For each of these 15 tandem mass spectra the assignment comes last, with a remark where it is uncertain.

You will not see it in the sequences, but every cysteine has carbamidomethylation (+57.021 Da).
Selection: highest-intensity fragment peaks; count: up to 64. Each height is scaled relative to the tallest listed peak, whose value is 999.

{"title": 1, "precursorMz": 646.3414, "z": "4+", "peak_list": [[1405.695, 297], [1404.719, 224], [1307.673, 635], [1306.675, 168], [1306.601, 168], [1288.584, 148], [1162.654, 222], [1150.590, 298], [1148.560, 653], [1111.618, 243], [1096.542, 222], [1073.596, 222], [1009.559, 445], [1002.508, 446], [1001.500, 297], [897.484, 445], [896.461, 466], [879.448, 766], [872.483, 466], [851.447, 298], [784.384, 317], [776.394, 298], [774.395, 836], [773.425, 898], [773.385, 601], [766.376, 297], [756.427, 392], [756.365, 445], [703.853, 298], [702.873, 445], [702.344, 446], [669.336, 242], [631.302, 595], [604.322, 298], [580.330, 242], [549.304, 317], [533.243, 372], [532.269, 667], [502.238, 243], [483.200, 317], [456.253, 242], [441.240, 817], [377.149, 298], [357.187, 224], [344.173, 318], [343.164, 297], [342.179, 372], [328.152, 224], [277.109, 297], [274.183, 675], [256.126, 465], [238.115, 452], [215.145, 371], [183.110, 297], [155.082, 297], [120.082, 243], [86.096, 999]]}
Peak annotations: 274.183 (y2 +VR), 532.269 (y4 +EE), 773.425 (y6 +QI), 872.483 (y7 +V), 1306.675 (y11), 342.179 (b3 +INN), 441.240 (b4 +V), 1009.559 (b9), 766.376 (b7-NH3), 879.448 (b8-NH3), 1162.654 (b11-NH3), 631.302 (int. PGTFEV), 86.096 (immonium L/I), 120.082 (immonium F)
Match: INNVIDNLIVAPGTFEVQIEEVR (probable, 90%)
Calculated monoisotopic mass: 2581.3752 Da
Explained intensity: 34%

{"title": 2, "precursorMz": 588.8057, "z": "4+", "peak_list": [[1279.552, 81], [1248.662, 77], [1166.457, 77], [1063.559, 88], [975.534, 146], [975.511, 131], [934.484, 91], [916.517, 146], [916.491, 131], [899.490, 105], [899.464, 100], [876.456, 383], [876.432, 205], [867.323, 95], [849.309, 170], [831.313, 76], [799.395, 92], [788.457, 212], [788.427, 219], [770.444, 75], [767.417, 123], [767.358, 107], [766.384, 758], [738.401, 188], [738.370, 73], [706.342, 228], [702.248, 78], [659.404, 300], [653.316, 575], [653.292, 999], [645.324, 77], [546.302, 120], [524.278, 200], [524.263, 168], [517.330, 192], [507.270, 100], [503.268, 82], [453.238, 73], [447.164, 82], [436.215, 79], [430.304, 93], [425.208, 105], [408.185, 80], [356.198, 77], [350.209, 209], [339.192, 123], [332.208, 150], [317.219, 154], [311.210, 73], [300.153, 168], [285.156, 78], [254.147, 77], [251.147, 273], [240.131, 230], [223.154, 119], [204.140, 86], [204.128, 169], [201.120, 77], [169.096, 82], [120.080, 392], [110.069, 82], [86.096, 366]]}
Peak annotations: 317.219 (y3 +LGK), 430.304 (y4 +L), 517.330 (y5 +S), 659.404 (y7 +AA), 788.457 (y8 +E), 916.517 (y9 +Q), 1063.559 (y10 +F), 1248.662 (y12 +NA), 251.147 (b2 +HL), 653.316 (b6), 766.384 (b7 +I), 934.484 (b9 +PA), 503.268 (b10++ +A), 770.444 (y8-H2O), 899.490 (y9-NH3), 899.464 (y18-NH3++), 332.208 (b3-H2O), 223.154 (a2), 738.401 (a7), 285.156 (int. AVN), 86.096 (immonium L/I), 110.069 (immonium H), 120.080 (immonium F)
Match: HLVMGDIPAAVNAFQEAASLLGK (secure, 99%)
Calculated monoisotopic mass: 2351.2308 Da
Explained intensity: 44%

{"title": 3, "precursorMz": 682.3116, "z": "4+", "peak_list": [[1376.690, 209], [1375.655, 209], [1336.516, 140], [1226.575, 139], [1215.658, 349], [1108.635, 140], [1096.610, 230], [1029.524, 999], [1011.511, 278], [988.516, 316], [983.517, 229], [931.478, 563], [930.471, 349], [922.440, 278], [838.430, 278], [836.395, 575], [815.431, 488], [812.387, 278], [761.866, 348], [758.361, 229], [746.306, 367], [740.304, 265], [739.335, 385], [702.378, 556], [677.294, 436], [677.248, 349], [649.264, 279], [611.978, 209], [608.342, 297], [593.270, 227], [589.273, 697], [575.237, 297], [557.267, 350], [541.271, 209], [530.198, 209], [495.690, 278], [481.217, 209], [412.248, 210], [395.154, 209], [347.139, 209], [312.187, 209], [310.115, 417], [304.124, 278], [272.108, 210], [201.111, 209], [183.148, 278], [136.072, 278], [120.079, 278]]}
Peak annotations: 589.273 (y4), 702.378 (y5 +I), 815.431 (y6 +L), 930.471 (y7 +D), 1029.524 (y8 +V), 1215.658 (y10 +SV), 1375.655 (y11 +C), 761.866 (y12++ +F), 812.387 (y13++ +T), 611.978 (y15+++ +PL), 310.115 (b3 +DGH), 530.198 (b5 +YG), 495.690 (b9++), 1011.511 (y8-H2O), 312.187 (int. PLT), 347.139 (int. CSV), 120.079 (immonium F), 136.072 (immonium Y)
Match: DGHYGFSEPLTFCSVVDLINHYR (probable, 90%)
Calculated monoisotopic mass: 2725.2595 Da
Explained intensity: 44%

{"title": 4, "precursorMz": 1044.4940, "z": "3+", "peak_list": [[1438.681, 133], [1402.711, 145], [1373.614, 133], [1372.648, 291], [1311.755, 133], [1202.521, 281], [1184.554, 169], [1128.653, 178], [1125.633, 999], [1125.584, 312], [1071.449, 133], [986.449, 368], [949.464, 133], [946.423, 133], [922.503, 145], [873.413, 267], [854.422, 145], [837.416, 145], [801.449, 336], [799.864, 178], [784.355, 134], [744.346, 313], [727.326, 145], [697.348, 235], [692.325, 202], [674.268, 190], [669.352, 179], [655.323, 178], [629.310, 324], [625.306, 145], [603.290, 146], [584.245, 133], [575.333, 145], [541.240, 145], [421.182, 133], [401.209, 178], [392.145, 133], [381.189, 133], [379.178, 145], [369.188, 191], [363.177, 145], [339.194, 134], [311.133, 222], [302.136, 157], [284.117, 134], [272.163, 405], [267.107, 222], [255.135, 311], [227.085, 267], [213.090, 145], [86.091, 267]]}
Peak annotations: 401.209 (y3 +EPR), 629.310 (y5 +EV), 744.346 (y6 +D), 986.449 (y8 +NQ), 1202.521 (y10 +SE), 1372.648 (y12 +GL), 799.864 (y14++ +PE), 311.133 (b2 +FY), 584.245 (b4 +LC), 697.348 (b5 +L), 727.326 (y6-NH3)
Match: FYLCLFSGPSTFIPEGLSENQDEVEPR (probable, 90%)
Calculated monoisotopic mass: 3130.4594 Da
Explained intensity: 25%

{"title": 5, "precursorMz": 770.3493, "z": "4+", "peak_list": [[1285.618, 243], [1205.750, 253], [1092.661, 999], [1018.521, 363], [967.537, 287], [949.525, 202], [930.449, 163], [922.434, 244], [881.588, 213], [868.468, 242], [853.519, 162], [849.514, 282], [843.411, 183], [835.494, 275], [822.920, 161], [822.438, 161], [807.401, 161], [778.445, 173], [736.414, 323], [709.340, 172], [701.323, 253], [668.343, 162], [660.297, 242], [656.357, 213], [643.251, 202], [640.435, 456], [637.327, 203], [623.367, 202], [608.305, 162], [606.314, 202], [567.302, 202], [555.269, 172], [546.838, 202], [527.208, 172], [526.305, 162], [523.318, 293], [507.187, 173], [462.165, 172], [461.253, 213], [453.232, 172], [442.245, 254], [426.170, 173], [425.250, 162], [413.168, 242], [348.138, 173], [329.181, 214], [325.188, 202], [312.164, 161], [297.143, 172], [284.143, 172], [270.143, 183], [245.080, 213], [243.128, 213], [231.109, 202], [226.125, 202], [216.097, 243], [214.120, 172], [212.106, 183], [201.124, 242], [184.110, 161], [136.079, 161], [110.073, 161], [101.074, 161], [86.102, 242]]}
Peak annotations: 608.305 (y5), 1285.618 (y11), 822.920 (y14++ +M(+15.99)LV), 216.097 (b2 +TN), 329.181 (b3 +I), 660.297 (b6 +SDE), 643.251 (b6-NH3), 110.073 (immonium H)
Match: TNISDEESEQATEM(+15.99)LVHNAQNLM(+15.99)QSVK (uncertain, 60%)

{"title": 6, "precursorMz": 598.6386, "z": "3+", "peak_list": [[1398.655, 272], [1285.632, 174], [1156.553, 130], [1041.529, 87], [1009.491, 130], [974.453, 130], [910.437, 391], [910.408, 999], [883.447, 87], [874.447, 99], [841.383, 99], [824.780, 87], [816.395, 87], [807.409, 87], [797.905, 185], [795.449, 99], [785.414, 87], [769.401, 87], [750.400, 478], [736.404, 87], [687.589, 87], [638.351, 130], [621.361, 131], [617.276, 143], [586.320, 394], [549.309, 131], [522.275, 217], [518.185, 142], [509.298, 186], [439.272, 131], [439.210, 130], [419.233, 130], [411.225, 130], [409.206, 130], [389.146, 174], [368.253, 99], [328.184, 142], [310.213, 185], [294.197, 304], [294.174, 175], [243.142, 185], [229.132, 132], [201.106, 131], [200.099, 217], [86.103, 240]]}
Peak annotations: 294.174 (y2 +FK), 409.206 (y3 +D), 621.361 (y5 +VL), 750.400 (y6 +E), 910.437 (y7 +C), 1009.491 (y8 +V), 1156.553 (y9 +F), 1285.632 (y10 +E), 797.905 (y13++ +PVI), 200.099 (b2 +AQ), 509.298 (b5 +PVI), 638.351 (b6 +E), 785.414 (b7 +F), 310.213 (int. PVI), 328.184 (int. VLD), 389.146 (int. VCE), 586.320 (int. PVIEF)
Match: AQPVIEFVCEVLDFK (secure, 99%)
Calculated monoisotopic mass: 1792.9070 Da
Explained intensity: 43%

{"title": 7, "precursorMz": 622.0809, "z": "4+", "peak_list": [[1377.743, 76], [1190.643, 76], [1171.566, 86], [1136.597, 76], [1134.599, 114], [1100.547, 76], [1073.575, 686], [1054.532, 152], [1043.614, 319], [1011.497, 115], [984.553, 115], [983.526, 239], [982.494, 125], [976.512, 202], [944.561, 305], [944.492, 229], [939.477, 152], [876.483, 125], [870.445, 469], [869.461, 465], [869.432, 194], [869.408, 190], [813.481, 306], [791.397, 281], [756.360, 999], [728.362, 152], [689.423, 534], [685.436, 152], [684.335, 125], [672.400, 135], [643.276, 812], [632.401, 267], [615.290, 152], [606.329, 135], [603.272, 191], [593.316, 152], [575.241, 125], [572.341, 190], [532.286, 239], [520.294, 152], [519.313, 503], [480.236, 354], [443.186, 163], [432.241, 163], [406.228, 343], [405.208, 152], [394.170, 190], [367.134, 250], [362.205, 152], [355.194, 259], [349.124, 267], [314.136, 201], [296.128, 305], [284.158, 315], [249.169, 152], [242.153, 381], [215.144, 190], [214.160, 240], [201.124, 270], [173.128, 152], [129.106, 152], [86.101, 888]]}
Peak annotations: 406.228 (y4), 519.313 (y5 +L), 632.401 (y6 +I), 689.423 (y7 +G), 976.512 (y10 +TDA), 1073.575 (y11 +P), 367.134 (b3 +NDH), 643.276 (b5 +LY), 756.360 (b6 +I), 869.461 (b7 +L), 672.400 (y7-NH3), 349.124 (b3-H2O), 615.290 (a5)
Match: NDHLYILLSTLEPTDAGILGTTK (probable, 90%)
Calculated monoisotopic mass: 2484.3112 Da
Explained intensity: 36%

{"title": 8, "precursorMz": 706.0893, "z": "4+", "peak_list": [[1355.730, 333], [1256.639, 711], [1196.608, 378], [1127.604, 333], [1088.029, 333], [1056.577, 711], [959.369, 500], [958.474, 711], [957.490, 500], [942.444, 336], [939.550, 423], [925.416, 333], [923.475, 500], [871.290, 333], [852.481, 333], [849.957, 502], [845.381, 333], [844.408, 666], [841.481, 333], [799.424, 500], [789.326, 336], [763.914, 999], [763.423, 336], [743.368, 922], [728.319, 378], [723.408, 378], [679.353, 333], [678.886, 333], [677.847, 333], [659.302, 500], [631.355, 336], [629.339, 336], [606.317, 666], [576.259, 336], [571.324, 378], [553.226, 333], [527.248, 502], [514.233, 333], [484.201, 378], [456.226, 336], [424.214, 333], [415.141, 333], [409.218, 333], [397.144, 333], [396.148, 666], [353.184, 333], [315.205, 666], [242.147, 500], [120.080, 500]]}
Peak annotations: 315.205 (y3 +PAK), 606.317 (y6 +SGF), 1056.577 (y10), 1127.604 (y11 +A), 1256.639 (y12 +E), 1355.730 (y13 +V), 763.423 (y15++ +GI), 659.302 (b6), 415.141 (b4-NH3), 527.248 (b5-H2O), 242.147 (int. AGI), 120.080 (immonium F)
Match: ENSTLNCASFTAGIVEAVLTHSGFPAK (probable, 90%)
Calculated monoisotopic mass: 2820.3752 Da
Explained intensity: 28%

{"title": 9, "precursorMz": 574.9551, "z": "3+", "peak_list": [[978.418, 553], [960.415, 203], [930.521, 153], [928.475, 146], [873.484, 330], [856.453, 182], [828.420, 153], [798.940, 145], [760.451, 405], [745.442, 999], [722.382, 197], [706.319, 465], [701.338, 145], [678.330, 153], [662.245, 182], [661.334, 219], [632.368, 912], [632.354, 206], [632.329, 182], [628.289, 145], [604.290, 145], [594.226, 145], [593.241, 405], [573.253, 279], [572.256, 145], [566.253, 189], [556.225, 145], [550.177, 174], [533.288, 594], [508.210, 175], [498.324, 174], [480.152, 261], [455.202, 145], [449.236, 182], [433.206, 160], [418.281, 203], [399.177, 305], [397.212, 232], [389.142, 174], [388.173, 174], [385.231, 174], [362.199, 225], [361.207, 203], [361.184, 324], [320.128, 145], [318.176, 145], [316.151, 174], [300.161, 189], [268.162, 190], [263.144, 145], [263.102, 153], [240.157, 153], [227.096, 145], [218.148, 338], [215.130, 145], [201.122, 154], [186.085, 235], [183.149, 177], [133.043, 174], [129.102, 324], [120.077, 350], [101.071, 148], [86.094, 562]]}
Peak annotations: 218.148 (y2 +AK), 533.288 (y5 +DSI), 632.368 (y6 +V), 745.442 (y7 +L), 873.484 (y8 +Q), 930.521 (y9 +G), 389.142 (b3 +LCD), 593.241 (b5 +FG), 706.319 (b6 +I), 978.418 (b9 +SGQ), 129.102 (y1-H2O), 201.122 (y2-NH3), 960.415 (b9-H2O), 316.151 (int. DSI), 433.206 (int. DFGI), 480.152 (int. CDFG), 86.094 (immonium L/I), 101.071 (immonium Q), 120.077 (immonium F), 133.043 (immonium C(cam))
Match: LCDFGISGQLVDSIAK (secure, 99%)
Calculated monoisotopic mass: 1721.8658 Da
Explained intensity: 48%

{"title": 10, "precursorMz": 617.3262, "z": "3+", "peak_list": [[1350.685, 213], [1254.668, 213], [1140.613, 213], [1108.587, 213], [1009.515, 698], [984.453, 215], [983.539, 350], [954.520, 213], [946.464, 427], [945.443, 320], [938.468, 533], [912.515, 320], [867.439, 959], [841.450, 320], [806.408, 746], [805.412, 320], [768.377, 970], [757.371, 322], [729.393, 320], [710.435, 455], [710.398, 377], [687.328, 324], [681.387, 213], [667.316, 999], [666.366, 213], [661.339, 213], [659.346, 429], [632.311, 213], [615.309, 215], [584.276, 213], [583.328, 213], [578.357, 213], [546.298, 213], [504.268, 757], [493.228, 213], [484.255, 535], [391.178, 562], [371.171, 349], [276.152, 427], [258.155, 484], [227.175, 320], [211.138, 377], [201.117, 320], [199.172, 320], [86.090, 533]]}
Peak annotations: 276.152 (y2 +EK), 391.178 (y3 +D), 504.268 (y4 +I), 768.377 (y6 +TY), 867.439 (y7 +V), 938.468 (y8 +A), 1009.515 (y9 +A), 1350.685 (y12 +PLM), 227.175 (b2 +LI), 710.435 (b6), 912.515 (b8 +MA), 983.539 (b9 +A), 371.171 (int. LCP), 484.255 (int. ILCP), 493.228 (int. TYID), 583.328 (int. PLMAAV)
Match: LILCPLMAAVTYIDEK (secure, 99%)
Calculated monoisotopic mass: 1848.9729 Da
Explained intensity: 45%

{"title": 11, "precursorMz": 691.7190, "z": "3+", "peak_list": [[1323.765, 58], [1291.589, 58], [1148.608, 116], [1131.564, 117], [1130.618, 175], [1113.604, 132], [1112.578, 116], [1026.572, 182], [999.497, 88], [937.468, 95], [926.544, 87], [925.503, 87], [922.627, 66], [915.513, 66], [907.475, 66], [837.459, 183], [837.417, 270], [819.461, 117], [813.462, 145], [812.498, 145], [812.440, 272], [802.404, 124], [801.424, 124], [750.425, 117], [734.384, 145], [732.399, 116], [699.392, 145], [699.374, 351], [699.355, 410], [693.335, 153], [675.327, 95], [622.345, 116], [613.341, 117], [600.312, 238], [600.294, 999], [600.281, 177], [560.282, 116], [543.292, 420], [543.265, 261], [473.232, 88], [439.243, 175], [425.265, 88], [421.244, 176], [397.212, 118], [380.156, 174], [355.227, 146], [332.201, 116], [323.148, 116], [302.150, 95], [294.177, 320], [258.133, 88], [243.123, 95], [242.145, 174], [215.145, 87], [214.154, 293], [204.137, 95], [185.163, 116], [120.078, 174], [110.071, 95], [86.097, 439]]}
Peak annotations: 204.137 (y2 +GK), 543.292 (y6), 600.312 (y7 +G), 699.374 (y8 +V), 1323.765 (y14), 355.227 (b3 +QII), 750.425 (b6 +TFF), 837.459 (b7 +S), 732.399 (b6-H2O), 1130.618 (b10-H2O), 214.154 (a2), 86.097 (immonium L/I), 120.078 (immonium F)
Match: QIITFFSPLTILVGPNGAGK (probable, 90%)
Calculated monoisotopic mass: 2072.1670 Da
Explained intensity: 28%

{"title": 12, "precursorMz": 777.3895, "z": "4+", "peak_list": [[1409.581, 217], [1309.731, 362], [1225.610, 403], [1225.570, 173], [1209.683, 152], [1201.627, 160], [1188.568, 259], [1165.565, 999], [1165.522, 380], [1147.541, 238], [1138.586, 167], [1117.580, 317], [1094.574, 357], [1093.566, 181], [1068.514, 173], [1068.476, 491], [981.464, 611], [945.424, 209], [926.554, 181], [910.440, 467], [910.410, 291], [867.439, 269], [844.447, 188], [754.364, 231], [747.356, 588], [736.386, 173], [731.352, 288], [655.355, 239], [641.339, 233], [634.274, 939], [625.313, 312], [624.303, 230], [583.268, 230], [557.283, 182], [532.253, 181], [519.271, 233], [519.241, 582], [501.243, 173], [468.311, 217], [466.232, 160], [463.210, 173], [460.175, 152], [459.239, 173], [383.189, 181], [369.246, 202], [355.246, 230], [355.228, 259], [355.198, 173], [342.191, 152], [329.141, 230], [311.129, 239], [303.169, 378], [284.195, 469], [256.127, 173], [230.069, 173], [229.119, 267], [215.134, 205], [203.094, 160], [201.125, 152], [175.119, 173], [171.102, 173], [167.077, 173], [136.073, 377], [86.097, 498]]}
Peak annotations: 175.119 (y1 +R), 634.274 (y5), 747.356 (y6 +L), 910.440 (y7 +Y), 981.464 (y8 +A), 1068.514 (y9 +S), 1165.565 (y10 +P), 583.268 (y10++), 284.195 (b3 +VAL), 355.228 (b4 +A), 468.311 (b5 +L), 926.554 (b9), 1209.683 (b12 +PAD), 501.243 (y4-H2O), 1147.541 (y10-H2O), 256.127 (int. PSA), 459.239 (int. CLGK), 86.097 (immonium L/I), 136.073 (immonium Y)
Match: VALALCLGKPADVYLIDEPSAYLDSEQR (probable, 90%)
Calculated monoisotopic mass: 3105.5693 Da
Explained intensity: 39%

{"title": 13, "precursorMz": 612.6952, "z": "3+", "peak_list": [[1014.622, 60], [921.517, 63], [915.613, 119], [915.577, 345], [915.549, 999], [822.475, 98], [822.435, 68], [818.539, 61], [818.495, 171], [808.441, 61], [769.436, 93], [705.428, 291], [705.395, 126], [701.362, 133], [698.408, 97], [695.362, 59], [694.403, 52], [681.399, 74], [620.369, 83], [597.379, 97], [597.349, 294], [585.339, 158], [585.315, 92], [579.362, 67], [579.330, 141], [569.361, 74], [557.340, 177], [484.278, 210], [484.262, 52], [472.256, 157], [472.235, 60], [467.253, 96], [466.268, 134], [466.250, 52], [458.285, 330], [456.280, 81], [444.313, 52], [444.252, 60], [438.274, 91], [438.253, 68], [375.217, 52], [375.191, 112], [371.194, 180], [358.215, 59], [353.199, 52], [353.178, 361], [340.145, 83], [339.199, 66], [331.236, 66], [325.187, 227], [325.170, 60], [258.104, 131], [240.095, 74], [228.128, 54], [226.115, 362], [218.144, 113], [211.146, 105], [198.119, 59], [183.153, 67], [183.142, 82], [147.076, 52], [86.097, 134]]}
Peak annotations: 331.236 (y3 +LAK), 444.313 (y4 +I), 705.428 (y6 +FN), 915.577 (y8 +PL), 458.285 (y8++), 1014.622 (y9 +V), 620.369 (y11++ +PQ), 258.104 (b2 +EQ), 371.194 (b3 +L), 484.278 (b4 +I), 597.349 (b5 +I), 694.403 (b6 +P), 822.475 (b7 +Q), 240.095 (b2-H2O), 353.178 (b3-H2O), 466.268 (b4-H2O), 467.253 (b4-NH3), 456.280 (a4), 569.361 (a5), 325.187 (int. PQV), 339.199 (int. IPQ), 472.256 (int. PLFN), 585.339 (int. PLFNI), 86.097 (immonium L/I)
Match: EQLIIPQVPLFNILAK (secure, 99%)
Calculated monoisotopic mass: 1835.0921 Da
Explained intensity: 46%

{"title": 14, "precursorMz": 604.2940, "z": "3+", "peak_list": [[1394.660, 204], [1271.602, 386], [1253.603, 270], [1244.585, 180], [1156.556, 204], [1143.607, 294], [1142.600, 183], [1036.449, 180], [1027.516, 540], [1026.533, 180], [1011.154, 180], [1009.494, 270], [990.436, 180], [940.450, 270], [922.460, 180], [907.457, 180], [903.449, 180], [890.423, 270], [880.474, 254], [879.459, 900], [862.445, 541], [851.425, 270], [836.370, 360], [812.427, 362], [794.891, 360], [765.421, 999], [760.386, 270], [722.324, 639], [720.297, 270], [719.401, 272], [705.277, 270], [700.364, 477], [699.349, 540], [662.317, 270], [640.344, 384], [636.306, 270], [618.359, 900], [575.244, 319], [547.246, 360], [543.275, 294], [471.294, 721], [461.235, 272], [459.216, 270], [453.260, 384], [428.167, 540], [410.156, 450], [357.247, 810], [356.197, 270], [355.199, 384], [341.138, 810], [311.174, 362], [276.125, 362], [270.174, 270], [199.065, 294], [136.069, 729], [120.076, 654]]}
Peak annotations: 357.247 (y3 +PLK), 471.294 (y4 +N), 618.359 (y5 +F), 765.421 (y6 +F), 879.459 (y7 +N), 1026.533 (y8 +F), 862.445 (y7-NH3), 1009.494 (y8-NH3), 1156.556 (y9-NH3), 575.244 (int. PNESF)
Match: (-17.03)-QVPNESFFNFFNPLK (probable, 90%)
Calculated monoisotopic mass: 1809.8726 Da
Explained intensity: 27%

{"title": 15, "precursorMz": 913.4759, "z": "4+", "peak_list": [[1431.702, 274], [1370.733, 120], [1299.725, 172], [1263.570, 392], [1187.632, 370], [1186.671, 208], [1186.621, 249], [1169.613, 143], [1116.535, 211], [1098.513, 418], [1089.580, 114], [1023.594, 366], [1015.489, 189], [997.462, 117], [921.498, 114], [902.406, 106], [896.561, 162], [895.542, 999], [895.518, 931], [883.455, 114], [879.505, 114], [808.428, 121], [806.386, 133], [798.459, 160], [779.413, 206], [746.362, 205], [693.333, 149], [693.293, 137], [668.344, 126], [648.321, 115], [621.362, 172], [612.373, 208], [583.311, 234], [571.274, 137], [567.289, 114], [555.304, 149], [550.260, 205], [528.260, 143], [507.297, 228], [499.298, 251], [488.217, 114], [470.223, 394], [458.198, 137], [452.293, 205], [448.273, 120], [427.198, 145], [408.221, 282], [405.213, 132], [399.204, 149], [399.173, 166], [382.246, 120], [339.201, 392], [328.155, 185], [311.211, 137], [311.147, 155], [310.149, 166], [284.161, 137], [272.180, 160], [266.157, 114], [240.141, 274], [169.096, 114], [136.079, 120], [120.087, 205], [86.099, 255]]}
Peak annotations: 499.298 (y4), 612.373 (y5 +I), 895.542 (y8 +PSV), 448.273 (y8++), 1023.594 (y9 +Q), 1186.671 (y10 +Y), 1299.725 (y11 +I), 668.344 (b6), 1015.489 (b9 +PSY), 1116.535 (b10 +T), 1431.702 (b13 +FPA), 1169.613 (y10-NH3), 997.462 (b9-H2O), 1098.513 (b10-H2O), 284.161 (int. PSV), 339.201 (int. PAAV), 405.213 (int. IYQ), 408.221 (int. PAPAA), 470.223 (int. PTEAA), 583.311 (int. PTEAAI), 86.099 (immonium L/I)
Match: LPCLSPPSYTFPAPAAVIPTEAAIYQPSVILNPR (probable, 90%)
Calculated monoisotopic mass: 3649.9218 Da
Explained intensity: 42%

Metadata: The sample was taken from Homo sapiens. Tryptic digest of 4 µg cell lysate injected directly onto a 2 m, 100 µm i.d. monolithic silica C18 capillary column; 8 h gradient at 500 nL/min; TripleTOF 5600. Enzymatic digestion was performed using trypsin. Acquisition instrument: TripleTOF 5600.